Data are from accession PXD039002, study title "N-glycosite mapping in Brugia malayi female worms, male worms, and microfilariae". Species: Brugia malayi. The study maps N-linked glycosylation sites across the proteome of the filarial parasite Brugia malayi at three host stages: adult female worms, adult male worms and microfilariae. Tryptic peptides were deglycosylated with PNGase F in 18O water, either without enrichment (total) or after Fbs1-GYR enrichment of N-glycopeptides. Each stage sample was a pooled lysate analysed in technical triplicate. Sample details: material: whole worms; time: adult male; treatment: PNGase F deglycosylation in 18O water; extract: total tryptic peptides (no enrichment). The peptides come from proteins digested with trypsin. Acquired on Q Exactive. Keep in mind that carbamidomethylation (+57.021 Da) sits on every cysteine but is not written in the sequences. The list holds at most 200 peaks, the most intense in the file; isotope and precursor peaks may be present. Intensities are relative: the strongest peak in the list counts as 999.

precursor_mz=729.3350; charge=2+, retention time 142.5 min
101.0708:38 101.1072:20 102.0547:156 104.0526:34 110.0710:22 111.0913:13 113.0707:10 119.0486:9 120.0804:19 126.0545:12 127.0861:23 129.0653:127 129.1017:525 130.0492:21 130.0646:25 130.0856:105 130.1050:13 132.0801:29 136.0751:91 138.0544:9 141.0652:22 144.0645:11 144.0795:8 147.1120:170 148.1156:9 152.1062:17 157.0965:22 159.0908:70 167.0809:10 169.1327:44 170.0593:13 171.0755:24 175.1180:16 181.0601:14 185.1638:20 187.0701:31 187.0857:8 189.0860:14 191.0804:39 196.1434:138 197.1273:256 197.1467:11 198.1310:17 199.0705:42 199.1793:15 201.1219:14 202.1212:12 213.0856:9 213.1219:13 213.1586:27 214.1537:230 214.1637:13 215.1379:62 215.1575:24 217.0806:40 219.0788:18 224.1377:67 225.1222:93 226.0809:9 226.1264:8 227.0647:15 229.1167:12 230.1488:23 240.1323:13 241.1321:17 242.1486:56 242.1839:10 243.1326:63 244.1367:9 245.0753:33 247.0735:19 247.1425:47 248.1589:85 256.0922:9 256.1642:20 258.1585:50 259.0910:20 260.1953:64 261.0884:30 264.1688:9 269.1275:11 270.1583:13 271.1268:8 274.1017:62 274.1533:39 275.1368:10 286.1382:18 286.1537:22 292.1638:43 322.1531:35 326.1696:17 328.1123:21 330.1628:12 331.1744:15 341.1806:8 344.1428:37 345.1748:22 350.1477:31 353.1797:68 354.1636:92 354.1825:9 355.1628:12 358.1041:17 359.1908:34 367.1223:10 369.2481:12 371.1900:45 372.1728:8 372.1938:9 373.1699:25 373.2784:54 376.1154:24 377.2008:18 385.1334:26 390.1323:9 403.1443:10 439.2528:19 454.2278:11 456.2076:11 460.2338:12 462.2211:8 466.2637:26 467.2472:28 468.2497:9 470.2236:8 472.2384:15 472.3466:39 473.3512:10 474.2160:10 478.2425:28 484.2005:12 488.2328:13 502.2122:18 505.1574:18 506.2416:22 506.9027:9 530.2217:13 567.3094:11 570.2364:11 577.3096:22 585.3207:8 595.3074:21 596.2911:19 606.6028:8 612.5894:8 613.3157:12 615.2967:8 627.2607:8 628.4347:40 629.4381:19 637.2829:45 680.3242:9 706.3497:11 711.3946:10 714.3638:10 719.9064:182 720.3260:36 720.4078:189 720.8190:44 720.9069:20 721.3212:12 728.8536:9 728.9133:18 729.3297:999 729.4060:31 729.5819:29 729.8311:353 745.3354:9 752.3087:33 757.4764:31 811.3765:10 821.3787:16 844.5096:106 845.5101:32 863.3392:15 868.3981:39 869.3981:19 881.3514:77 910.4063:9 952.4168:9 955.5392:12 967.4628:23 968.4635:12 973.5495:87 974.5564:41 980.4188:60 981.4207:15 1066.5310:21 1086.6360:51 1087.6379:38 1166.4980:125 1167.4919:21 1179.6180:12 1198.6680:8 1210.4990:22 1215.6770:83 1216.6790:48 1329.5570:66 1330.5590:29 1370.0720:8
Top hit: KYWVEDMEETK [0.99]
Modifications: none
Theoretical neutral mass: 1456.6544 Da
Mass error: +0.7 ppm
Explained intensity: 44%
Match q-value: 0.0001
Source protein: Phosphoenolpyruvate carboxykinase [GTP] (bma-pck-1, A0A0J9XT10)
Residues: 654-664
Order taken from the database: none
What each peak is: 101.11 [a1], 102.05 [E immonium], 104.05 [M immonium], 129.10 [y1-H2O], 130.09 [y1-NH3], 136.08 [Y immonium], 147.11 [y1], 148.12 [y1 isotope], 159.09 [W immonium], 230.15 [y2-H2O], 248.16 [y2], 264.17 [a2], 274.15 [b2-H2O], 275.14 [b2-NH3], 292.16 [b2], 344.14 [internal-VED], 358.10 [internal-EDM-H2O], 359.19 [y3-H2O], 376.12 [internal-EDM], 377.20 [y3], 390.13 [internal-MEE], 460.23 [b3-H2O], 478.24 [b3], 488.23 [y4-H2O], 505.16 [internal-EDME], 506.24 [y4], 530.22 [internal-WVED], 577.31 [b4], 637.28 [y5], 706.35 [b5], 720.33 [precursor-H2O(2+)], 720.82 [precursor-NH3(2+)], 721.32 [precursor-NH3(2+) isotope], 729.33 [precursor(2+)], 729.83 [precursor(2+) isotope], 752.31 [y6], 821.38 [b6], 863.34 [y7-H2O], 881.35 [y7], 952.42 [b7], 980.42 [y8], 981.42 [y8 isotope], 1166.50 [y9], 1167.49 [y9 isotope], 1210.50 [b9], 1329.56 [y10], 1330.56 [y10 isotope]
Likely co-fragmented peptide: QIELESEGVVLLK (2+), giving 242.15 [b2], 260.20 [y2], 371.19 [b3], 373.28 [y3], 472.35 [y4], 613.32 [b5], 628.43 [y6], 757.48 [y7], 844.51 [y8], 973.55 [y9], 1086.64 [y10], 1215.68 [y11]